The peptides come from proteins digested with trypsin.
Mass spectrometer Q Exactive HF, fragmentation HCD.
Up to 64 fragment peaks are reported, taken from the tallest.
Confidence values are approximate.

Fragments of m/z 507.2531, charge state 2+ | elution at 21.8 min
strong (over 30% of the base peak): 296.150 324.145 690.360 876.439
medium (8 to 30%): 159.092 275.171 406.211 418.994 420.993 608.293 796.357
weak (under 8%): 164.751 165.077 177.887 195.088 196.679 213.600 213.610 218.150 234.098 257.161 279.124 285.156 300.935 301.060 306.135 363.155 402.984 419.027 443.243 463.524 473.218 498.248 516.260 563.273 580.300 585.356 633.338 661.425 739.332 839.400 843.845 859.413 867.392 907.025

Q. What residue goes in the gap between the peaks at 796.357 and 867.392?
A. The residue mass of alanine (A) is 71.037, which matches the gap of 71.035.

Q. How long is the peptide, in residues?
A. The peptide has 10 residues.

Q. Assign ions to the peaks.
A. 159.092 W immonium, 218.150 y(2), 257.161 y(3)-H2O, 275.171 y(3), 285.156 int. GGGI, 296.150 a(2), 306.135 b(2)-H2O, 324.145 b(2), 363.155 b(3)-H2O, 406.211 y(4), 498.248 parent-H2O^2, 580.300 a(6), 608.293 b(6), 633.338 y(7), 690.360 y(8), 739.332 b(7), 796.357 b(8), 839.400 a(9), 859.413 y(9)-NH3, 867.392 b(9), 876.439 y(9)

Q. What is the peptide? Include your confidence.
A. {"HWGGGIMGAK": 0.99}

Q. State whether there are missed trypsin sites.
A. The peptide contains none.